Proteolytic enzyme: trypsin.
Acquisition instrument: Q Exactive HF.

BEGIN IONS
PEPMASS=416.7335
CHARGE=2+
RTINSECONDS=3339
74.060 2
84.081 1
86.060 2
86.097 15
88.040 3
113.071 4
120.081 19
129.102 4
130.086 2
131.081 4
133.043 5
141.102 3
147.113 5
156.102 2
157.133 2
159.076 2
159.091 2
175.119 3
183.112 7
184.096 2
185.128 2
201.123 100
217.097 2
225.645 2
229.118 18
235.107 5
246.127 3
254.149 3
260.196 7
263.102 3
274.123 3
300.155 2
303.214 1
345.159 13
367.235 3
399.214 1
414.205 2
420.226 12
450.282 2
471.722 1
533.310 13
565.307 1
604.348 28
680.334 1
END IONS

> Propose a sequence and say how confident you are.
DLALC[Carbamidomethyl]IK, very high

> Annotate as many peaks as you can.
84.081 -> immonium K-NH3, 86.097 -> immonium L/I, 88.040 -> a1, 129.102 -> y1-H2O, 130.086 -> y1-NH3, 133.043 -> immonium C(cam), 147.113 -> y1, 157.133 -> int LA-CO, 185.128 -> int LA, 201.123 -> a2, 229.118 -> b2, 246.127 -> int LC[Carbamidomethyl]-CO, 260.196 -> y2, 274.123 -> int LC[Carbamidomethyl], 300.155 -> b3, 345.159 -> int ALC[Carbamidomethyl], 420.226 -> y3, 533.310 -> y4, 604.348 -> y5

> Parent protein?
Isocitrate dehydrogenase [NADP] (A0A7M7GAJ9), residues 443 to 449.

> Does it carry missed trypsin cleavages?
Missed sites: 0.

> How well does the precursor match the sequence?
A theoretical m/z of 416.7335 puts the error at 0.0 ppm.